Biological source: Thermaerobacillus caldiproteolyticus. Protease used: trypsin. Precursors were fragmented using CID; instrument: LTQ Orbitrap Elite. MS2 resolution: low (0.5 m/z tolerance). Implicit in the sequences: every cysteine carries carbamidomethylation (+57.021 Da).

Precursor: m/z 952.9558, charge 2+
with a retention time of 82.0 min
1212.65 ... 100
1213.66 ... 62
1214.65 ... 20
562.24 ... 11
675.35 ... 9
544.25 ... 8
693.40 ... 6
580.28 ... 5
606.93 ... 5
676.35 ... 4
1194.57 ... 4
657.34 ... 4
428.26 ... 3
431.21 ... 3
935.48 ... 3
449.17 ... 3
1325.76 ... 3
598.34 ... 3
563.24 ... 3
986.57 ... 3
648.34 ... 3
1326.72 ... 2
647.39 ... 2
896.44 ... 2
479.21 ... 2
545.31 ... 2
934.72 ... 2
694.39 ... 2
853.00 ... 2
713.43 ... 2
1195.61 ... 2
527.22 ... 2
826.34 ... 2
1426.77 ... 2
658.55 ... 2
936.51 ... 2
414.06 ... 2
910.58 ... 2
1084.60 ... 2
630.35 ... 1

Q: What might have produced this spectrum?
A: ISYDTIPECIDAVSHGK (99%)

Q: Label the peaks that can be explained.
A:
428.26,y(4)
598.34,y(6)
713.43,y(7)
986.57,y(9)
1212.65,y(11)
606.93,y(11)++
1325.76,y(12)
896.44,y(16)++
479.21,b(4)
580.28,b(5)
693.40,b(6)
1194.57,y(11)-H2O
562.24,b(5)-H2O
675.35,b(6)-H2O
694.39,b(6) M+1
1213.66,y(11) M+1
1326.72,y(12) M+1

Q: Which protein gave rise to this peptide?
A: Prephenate dehydratase (pheA, A0A7V9Z454), residues 28 to 44.

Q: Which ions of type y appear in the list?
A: y4, y6, y7, y9, y11, y12 and y16.

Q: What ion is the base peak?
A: Ion: y(11). m/z: 1212.65. Corresponds to the last 11 residues (PECIDAVSHGK), charge 1+.